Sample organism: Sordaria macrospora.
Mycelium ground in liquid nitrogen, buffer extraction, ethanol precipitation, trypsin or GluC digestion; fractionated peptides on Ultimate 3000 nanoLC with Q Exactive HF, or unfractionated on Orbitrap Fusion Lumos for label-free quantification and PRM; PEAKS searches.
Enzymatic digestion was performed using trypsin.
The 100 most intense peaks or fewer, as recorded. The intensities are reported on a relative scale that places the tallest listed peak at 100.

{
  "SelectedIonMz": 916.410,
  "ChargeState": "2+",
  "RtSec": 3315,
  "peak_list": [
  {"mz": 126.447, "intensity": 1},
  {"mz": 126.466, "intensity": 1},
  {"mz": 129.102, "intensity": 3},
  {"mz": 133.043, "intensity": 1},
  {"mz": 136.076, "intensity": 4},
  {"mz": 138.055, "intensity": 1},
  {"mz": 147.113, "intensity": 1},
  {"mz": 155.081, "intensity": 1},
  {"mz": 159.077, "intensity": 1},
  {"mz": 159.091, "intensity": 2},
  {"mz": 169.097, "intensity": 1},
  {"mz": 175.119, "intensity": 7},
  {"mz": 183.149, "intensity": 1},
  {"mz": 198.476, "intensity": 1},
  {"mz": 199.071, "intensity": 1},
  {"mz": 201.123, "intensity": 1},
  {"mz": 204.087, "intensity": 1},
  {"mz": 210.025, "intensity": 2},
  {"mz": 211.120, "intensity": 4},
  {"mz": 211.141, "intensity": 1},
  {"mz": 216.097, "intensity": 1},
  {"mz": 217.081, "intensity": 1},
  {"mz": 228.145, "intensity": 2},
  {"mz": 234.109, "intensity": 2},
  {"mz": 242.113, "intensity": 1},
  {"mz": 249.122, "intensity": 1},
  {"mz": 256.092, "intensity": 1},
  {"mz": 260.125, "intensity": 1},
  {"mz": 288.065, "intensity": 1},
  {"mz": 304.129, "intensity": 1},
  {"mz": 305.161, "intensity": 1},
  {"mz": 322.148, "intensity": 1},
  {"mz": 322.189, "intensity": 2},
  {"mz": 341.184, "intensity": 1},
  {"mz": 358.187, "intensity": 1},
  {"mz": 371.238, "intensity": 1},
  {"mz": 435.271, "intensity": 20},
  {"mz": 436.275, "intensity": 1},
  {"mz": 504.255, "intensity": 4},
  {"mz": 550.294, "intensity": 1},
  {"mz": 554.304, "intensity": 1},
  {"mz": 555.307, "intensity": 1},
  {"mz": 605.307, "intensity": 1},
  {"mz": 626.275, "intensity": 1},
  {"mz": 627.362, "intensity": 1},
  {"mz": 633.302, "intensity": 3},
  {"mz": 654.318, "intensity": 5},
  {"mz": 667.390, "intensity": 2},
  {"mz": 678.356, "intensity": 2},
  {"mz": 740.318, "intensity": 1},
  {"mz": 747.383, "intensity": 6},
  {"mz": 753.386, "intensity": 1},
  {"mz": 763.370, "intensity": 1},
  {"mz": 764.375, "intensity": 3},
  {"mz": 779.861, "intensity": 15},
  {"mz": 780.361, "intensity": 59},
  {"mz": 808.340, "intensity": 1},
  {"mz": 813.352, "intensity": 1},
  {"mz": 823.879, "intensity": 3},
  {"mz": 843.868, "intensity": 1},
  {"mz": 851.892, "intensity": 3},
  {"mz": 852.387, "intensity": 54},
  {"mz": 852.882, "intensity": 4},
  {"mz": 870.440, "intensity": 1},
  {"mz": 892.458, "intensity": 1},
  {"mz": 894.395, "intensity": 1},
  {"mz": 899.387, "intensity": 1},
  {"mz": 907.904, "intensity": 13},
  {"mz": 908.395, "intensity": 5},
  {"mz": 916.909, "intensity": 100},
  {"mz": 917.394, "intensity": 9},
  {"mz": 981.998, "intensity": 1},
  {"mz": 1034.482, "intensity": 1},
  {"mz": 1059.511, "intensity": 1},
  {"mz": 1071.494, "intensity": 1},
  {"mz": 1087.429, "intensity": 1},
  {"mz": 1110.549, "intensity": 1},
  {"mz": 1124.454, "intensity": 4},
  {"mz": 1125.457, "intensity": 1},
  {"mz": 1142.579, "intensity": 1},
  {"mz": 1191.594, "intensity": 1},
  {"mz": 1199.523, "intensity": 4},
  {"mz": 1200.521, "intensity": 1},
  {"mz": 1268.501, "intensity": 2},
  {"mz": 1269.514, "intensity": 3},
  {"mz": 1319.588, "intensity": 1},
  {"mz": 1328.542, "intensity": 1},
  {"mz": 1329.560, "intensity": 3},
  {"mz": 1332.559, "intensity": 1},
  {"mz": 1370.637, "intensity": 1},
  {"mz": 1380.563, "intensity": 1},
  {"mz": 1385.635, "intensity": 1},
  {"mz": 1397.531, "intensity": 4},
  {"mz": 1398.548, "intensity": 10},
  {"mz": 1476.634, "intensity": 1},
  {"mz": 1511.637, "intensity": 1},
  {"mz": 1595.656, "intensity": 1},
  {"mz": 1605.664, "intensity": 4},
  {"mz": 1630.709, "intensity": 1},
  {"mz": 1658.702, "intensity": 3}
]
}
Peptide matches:
  ARFEELC(gsh)QDLFR [90%]
Mods: glutathionylation on C7; Backbone bonds with an ion: 8 of 11; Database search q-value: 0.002; Organism: Sordaria macrospora; Measured neutral mass: 1830.805 Da
What each peak is: 435.27 is y3; 907.90 is precursor-17^2+; 175.12 is y1; 504.26 is b4; 1397.53 is b9; 211.12 is b2-17; 1199.52 is y7; 633.30 is b5; 228.15 is b2; 322.19 is y2; 678.36 is y5; 436.28 is y3 M+1; 305.16 is y2-17; 1328.54 is y8; 550.29 is y4; 358.19 is b3-17; 1200.52 is y7 M+1; 605.31 is a5